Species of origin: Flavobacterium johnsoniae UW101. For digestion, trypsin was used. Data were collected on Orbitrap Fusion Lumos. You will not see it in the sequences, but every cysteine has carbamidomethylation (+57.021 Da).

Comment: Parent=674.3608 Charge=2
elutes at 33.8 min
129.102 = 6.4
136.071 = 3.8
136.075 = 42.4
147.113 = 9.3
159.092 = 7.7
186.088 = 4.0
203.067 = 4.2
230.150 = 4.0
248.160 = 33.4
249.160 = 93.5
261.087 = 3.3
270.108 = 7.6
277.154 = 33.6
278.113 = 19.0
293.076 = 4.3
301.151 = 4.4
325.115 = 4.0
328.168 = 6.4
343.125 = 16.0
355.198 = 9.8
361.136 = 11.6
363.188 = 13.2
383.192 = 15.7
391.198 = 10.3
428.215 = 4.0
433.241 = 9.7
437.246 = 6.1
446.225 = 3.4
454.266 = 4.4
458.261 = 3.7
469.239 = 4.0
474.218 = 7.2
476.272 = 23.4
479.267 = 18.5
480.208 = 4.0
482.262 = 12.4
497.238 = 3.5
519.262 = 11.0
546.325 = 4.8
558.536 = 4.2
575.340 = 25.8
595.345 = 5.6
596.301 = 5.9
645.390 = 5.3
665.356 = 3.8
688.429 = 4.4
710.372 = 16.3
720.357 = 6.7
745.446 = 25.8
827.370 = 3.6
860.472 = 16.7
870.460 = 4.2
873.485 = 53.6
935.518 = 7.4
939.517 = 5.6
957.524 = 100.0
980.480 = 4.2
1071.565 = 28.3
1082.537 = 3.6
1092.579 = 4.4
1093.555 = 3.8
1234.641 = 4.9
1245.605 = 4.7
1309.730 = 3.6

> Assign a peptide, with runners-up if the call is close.
LYNPDGIVIDTK (confidence 99%)

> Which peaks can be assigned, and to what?
129.102 (y1-H2O), 136.075 (Imm-Y), 147.113 (y1), 230.150 (y2-H2O), 248.160 (y2), 249.160 (a2), 270.108 (internal PDG), 277.154 (b2), 278.113 (internal YN), 363.188 (y3), 383.192 (internal PDGI), 391.198 (b3), 458.261 (y4-H2O), 476.272 (y4), 479.267 (y9²⁺), 482.262 (internal PDGIV), 575.340 (y5), 595.345 (internal PDGIVI), 665.356 (precursor-H2O²⁺), 688.429 (y6), 745.446 (y7), 860.472 (y8), 939.517 (y9-H2O), 957.524 (y9), 1071.565 (y10), 1234.641 (y11)
Apparently also in the isolation window: SDTGIPMVISQAK, 2+, precursor 673.85. Ions: 203.067 (b2), 361.136 (b4), 433.241 (y4), 474.218 (b5), 546.325 (y5), 645.390 (y6), 873.485 (y8)